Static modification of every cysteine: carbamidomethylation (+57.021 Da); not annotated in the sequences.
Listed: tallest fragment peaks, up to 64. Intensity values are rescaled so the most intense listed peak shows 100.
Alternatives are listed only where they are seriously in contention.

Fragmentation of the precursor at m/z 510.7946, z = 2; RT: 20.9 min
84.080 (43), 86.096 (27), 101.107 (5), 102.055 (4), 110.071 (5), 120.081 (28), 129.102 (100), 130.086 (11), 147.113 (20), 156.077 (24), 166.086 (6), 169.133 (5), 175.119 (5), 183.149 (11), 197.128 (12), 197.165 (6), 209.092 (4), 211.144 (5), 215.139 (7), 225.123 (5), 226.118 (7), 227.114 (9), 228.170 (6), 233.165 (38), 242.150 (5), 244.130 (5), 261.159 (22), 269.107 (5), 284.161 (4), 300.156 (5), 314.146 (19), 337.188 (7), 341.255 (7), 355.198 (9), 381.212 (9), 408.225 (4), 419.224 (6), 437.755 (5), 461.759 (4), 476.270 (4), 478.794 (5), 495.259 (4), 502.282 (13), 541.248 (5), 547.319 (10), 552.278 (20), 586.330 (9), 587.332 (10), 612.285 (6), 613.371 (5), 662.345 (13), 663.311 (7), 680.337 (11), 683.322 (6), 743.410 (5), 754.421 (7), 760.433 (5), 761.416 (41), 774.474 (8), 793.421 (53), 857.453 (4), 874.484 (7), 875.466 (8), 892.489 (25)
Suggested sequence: KVLQGSFNK
Match probability: 0.99
Calculated monoisotopic mass: 1019.5764 Da | Explained intensity: 56% | Bonds covered: 8 of 8 | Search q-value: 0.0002 | Peptide ends: one end was not made by the enzyme | Stretches of unproven order: none
Labelled peaks: 84.080 [imm K-NH3], 86.096 [imm L/I], 101.107 [a1], 120.081 [imm F], 129.102 [y1-H2O], 130.086 [y1-NH3], 147.113 [y1], 211.144 [b2-NH3], 228.170 [b2], 244.130 [y2-NH3], 261.159 [y2], 341.255 [b3], 408.225 [y3], 495.259 [y4], 502.282 [prec-NH3++], 552.278 [y5], 613.371 [b6], 663.311 [y6-NH3], 680.337 [y6], 743.410 [b7-NH3], 760.433 [b7], 793.421 [y7], 857.453 [b8-NH3], 874.484 [b8], 875.466 [y8-NH3], 892.489 [y8]

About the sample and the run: Derived from Prevotella intermedia ATCC 25611 = DSM 20706. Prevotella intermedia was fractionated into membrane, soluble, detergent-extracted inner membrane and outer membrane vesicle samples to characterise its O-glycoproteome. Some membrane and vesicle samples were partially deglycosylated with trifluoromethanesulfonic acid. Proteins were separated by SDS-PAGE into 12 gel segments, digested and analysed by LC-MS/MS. The protease here was trypsin. Instrument: Orbitrap Fusion Lumos.